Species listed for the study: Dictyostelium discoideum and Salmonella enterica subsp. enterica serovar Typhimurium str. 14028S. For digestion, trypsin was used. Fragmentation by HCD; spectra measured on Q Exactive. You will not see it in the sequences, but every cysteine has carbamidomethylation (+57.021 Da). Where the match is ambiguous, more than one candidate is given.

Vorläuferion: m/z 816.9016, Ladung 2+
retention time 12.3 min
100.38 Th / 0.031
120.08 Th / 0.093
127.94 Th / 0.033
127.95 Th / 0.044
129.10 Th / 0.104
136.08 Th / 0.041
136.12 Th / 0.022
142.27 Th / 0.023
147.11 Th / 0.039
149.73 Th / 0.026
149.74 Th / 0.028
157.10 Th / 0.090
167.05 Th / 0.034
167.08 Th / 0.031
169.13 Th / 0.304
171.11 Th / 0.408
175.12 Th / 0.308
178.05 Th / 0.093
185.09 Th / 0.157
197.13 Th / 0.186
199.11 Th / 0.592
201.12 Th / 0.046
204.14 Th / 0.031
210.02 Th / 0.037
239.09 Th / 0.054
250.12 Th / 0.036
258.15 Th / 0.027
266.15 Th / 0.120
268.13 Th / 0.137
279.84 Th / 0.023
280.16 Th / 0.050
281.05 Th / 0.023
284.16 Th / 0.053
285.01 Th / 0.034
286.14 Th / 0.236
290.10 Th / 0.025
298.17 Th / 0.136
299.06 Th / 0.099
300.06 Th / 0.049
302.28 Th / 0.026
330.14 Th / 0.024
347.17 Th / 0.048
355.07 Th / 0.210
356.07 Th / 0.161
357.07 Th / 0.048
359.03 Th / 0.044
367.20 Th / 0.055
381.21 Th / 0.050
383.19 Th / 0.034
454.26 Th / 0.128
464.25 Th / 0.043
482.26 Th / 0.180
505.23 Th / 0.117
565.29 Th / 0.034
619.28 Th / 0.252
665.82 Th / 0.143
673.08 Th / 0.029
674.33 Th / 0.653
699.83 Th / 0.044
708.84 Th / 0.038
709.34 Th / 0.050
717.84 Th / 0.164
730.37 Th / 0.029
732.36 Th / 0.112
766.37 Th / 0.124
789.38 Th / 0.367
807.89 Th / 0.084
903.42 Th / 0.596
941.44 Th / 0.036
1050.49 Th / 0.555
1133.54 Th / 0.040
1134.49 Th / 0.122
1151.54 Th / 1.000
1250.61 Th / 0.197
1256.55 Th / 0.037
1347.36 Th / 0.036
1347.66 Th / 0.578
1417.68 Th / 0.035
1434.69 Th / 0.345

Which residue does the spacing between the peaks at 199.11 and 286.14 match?
Delta = 87.03; match: serine (S) (residue mass 87.03).

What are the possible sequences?
  TPSPVTFNGINSAGDR [very high]

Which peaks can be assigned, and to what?
| m/z | ion |
|---|---|
| 120.08 | imm(F) |
| 157.10 | int(PS-CO) |
| 167.08 | int(PS-H2O) |
| 169.13 | int(PV-CO) |
| 171.11 | a2 |
| 175.12 | y1 |
| 185.09 | int(PS) |
| 197.13 | int(PV) |
| 199.11 | b2 |
| 201.12 | int(VT) |
| 258.15 | a3 |
| 266.15 | int(SPV-H2O) |
| 268.13 | b3-H2O |
| 280.16 | int(PVT-H2O) |
| 284.16 | int(SPV) |
| 286.14 | b3 |
| 298.17 | int(PVT) |
| 330.14 | y3-NH3 |
| 347.17 | y3 |
| 381.21 | int(PSPV) |
| 383.19 | b4 |
| 454.26 | a5 |
| 464.25 | b5-H2O |
| 482.26 | b5 |
| 505.23 | y5 |
| 565.29 | b6-H2O |
| 619.28 | y6 |
| 665.82 | y13-NH3++ |
| 674.33 | y13++ |
| 708.84 | y14-H2O++ |
| 709.34 | y14-NH3++ |
| 717.84 | y14++ |
| 730.37 | b7 |
| 732.36 | y7 |
| 766.37 | y15++ |
| 789.38 | y8 |
| 807.89 | parent-H2O++ |
| 903.42 | y9 |
| 1050.49 | y10 |
| 1133.54 | y11-H2O |
| 1151.54 | y11 |
| 1250.61 | y12 |
| 1347.66 | y13 |
| 1417.68 | y14-NH3 |
| 1434.69 | y14 |